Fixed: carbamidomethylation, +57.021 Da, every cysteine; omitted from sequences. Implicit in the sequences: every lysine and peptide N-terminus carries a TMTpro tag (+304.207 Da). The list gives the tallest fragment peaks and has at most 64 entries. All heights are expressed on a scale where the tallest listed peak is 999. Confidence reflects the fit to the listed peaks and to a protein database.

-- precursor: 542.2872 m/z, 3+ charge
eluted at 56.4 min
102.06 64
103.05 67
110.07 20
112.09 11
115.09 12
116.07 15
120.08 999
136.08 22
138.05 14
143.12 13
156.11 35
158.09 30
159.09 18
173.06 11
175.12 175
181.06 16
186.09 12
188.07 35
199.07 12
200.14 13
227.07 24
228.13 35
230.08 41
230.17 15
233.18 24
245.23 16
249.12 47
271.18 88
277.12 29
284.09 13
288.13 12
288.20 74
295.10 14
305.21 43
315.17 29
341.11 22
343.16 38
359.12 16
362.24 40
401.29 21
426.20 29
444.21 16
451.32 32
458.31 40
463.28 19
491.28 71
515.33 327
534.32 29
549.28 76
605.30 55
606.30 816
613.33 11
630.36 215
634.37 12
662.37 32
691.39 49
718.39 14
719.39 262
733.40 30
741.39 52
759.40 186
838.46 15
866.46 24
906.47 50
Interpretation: GEDLFEDGGIIR
Est. probability: 0.99
Mods: only the fixed ones | Theoretical neutral mass: 1623.8429 Da | Precursor mass error: -1.9 ppm | Backbone bonds with an ion: 11 of 11 | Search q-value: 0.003 | Source protein: Peptidyl-prolyl cis-trans isomerase FKBP5 (FKBP5, Q13451) | Protein's organism: Homo sapiens | Neutral mass: 1623.840 Da | Order not fixed by the main ion series: none
Identified fragments: 175.12 -> y1, 288.20 -> y2, 401.29 -> y3, 458.31 -> y4, 515.33 -> y5, 630.36 -> y6, 759.40 -> y7, 906.47 -> y8, 362.24 -> b1, 491.28 -> b2, 606.30 -> b3, 719.39 -> b4, 866.46 -> b5, 158.09 -> y1-NH3, 271.18 -> y2-NH3, 613.33 -> y6-NH3, 741.39 -> y7-H2O, 463.28 -> a2, 691.39 -> a4, 838.46 -> a5, 173.06 -> int(DG), 228.13 -> int(GGI), 230.08 -> int(DGG), 249.12 -> int(FE-CO), 277.12 -> int(FE), 343.16 -> int(DGGI), 359.12 -> int(EDGG), 102.06 -> imm E, 112.09 -> imm R-NH3, 120.08 -> imm F, 305.21 -> whole tag

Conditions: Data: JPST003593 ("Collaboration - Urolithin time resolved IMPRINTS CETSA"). Organism: Homo sapiens. Recorded for this sample: strain: HEK293; material: cells; fraction: 2. The digesting enzyme was trypsin. Peptides were fragmented with HCD and the spectra were recorded on Q Exactive.